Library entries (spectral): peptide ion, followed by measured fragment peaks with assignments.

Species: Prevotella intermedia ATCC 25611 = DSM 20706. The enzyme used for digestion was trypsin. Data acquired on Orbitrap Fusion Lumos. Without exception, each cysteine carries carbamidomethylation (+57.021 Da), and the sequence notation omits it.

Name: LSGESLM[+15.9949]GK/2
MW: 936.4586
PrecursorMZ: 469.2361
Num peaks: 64
84.080 5 imm K-NH3
86.096 100 imm L/I
102.055 3 imm E
110.071 3
120.080 9
125.107 4
128.107 2
129.102 19 y1-H2O
130.086 2 y1-NH3
136.075 3
145.061 3 SG internal
147.113 4 y1
155.118 5
159.076 2 GE-CO internal
173.128 36 a2
175.119 3
176.107 2
183.113 3 b2-H2O
186.124 1 y2-H2O
187.071 3 GE internal
201.123 20 b2
204.134 8 y2
221.128 2
240.134 5 b3-H2O
250.118 2
256.093 2 SGE-H2O internal
274.103 4 SGE internal
287.171 9 y3-CH4SO
333.159 2 y3-H2O
343.124 2
348.158 2 SLM[+15.9949] internal
351.169 17 y3
359.192 2 a4
361.135 1 SGES internal
369.177 3 y7^2+
387.187 2 b4
400.255 2 y4-CH4SO
456.208 2 b5-H2O
464.253 7 y4
474.219 1 b5
487.287 9 y5-CH4SO
551.285 19 y5
557.255 1
603.244 1
616.330 2 y6-CH4SO
621.253 1
646.326 2
651.320 2
655.340 2
660.367 1
662.318 1 y6-H2O
673.350 29 y7-CH4SO
680.330 6 y6
688.361 2
719.339 2 y7-H2O
737.349 34 y7
742.372 3
760.382 34 y8-CH4SO
770.366 2
788.375 2
789.404 1
806.369 4 y8-H2O
824.380 41 y8
834.364 2
Match confidence: 99%

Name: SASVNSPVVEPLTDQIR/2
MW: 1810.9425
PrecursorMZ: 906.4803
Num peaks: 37
102.391 5
103.998 4
119.913 5
136.102 5
136.164 5
147.112 11
159.076 16 b2
159.112 13
159.398 6
169.133 8 PV-CO internal
175.119 16 y1
178.244 14
185.620 6
186.087 17
192.150 6
197.128 16 PV internal
199.181 9
202.083 11 NS internal
227.175 11
228.098 39 b3-H2O
246.109 10 b3
273.783 7
299.172 13
301.151 9 SVN internal
327.167 10 b4-H2O
338.816 8
416.262 20 y3
464.620 8
518.272 10
842.474 90 y7
971.517 41 y8
1070.583 41 y9
1084.645 11
1266.707 100 y11
1353.741 24 y12
1354.739 26 y12 isotope
1467.782 30 y13
Match confidence: 99%

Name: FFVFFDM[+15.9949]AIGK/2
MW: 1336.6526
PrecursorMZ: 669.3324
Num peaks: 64
110.071 32
120.076 5
120.080 92 imm F
129.102 36 y1-H2O
130.065 7
130.086 9 y1-NH3
136.075 23
147.112 17 y1
157.097 8
159.091 9
170.059 6
175.118 7
178.244 6
183.113 5
186.123 7 y2-H2O
200.139 7
203.117 10
204.134 16 y2
209.139 6
214.118 6
219.149 13 FV-CO internal
228.134 10
231.112 22
241.097 12
244.107 5
247.144 8 FV internal
259.107 18
267.149 100 a2
271.139 15
295.143 73 b2
317.217 8 y3
324.130 6
334.105 9 DM[+15.9949]A internal
343.178 5
370.138 5
384.224 6
388.254 6 y4
394.212 12 b3
410.137 5 FDM[+15.9949] internal
432.281 5
471.294 4 y5-CH4SO
481.174 7 FDM[+15.9949]A internal
513.239 5
535.291 8 y5
545.365 5
564.244 6
586.320 7 y6-CH4SO
628.244 7
650.316 11 y6
663.310 5
673.460 6
733.387 12 y7-CH4SO
741.328 5
786.546 7
797.385 23 y7
834.409 5
864.456 6
880.455 25 y8-CH4SO
910.468 6
944.453 26 y8
979.522 17 y9-CH4SO
1009.546 6
1043.525 17 y9
1078.648 12
Match confidence: 99%

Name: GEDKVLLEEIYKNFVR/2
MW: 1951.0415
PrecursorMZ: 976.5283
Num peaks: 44
107.239 11
110.158 12
110.227 12
114.166 11
117.244 12
128.662 12
129.102 64
136.076 24 imm Y
143.411 17
150.463 14
160.113 17
164.409 17
169.758 15
172.071 22
175.118 46 y1
184.842 15
241.638 17
243.134 31 LE internal
244.129 56 DK internal
244.433 17
278.529 19
289.803 17
299.172 31
412.183 22 b4-H2O
430.194 36 b4
511.250 49 b5-H2O
529.263 86 b5
611.170 18
642.344 29 b6
663.397 26 y5
680.899 20
755.433 32 b7
826.461 48 y6
931.419 21
939.540 31 y7
1068.590 36 y8
1091.511 19
1092.520 29
1197.623 97 y9
1310.710 100 y10
1402.646 22
1403.653 22
1423.796 99 y11
1522.867 39 y12
Match confidence: 99%